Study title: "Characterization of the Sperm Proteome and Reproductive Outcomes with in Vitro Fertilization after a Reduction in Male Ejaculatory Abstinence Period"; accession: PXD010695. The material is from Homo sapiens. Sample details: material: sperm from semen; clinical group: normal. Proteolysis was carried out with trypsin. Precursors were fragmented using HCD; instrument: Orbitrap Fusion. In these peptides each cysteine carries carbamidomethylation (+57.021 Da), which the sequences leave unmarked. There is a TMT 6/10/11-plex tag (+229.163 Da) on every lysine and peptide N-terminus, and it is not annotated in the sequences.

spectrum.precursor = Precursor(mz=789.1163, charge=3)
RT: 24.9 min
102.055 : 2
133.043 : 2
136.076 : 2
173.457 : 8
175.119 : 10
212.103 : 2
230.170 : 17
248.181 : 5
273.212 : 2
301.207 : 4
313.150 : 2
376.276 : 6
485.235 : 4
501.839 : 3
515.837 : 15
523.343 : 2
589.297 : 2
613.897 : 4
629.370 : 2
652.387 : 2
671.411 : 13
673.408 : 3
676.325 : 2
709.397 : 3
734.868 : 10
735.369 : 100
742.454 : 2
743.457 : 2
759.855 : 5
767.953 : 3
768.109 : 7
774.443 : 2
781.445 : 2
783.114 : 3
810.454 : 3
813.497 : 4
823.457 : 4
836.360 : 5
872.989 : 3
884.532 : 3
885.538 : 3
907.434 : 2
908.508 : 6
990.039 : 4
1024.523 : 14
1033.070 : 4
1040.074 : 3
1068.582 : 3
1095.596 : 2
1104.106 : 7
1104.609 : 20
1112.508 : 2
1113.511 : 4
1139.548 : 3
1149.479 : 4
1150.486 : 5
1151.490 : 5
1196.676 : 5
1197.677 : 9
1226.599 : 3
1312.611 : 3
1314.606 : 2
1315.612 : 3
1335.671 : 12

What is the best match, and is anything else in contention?
ATTGLKPVDSGCVAYVLR, 99%

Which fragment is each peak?
230.170 = tag ion | 515.837 = b(6)(2+) | 1024.523 = y(9) | 671.411 = b(9)(2+) | 1335.671 = y(12) | 175.119 = y(1) | 908.508 = b(14)(2+) | 823.457 = b(12)(2+) | 1033.070 = y(17)(2+) | 301.207 = b(1) | 613.897 = b(8)(2+) | 990.039 = b(15)(2+) | 673.408 = b(5) | 1139.548 = y(10) | 783.114 = precursor-H2O(3+) | 872.989 = b(13)(2+) | 136.076 = imm Y | 273.212 = a(1) | 133.043 = imm C(cam)

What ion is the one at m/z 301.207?
mz=301.207; ion=b(1); description=the first residue (A), charge 1+

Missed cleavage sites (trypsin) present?
Count: 0.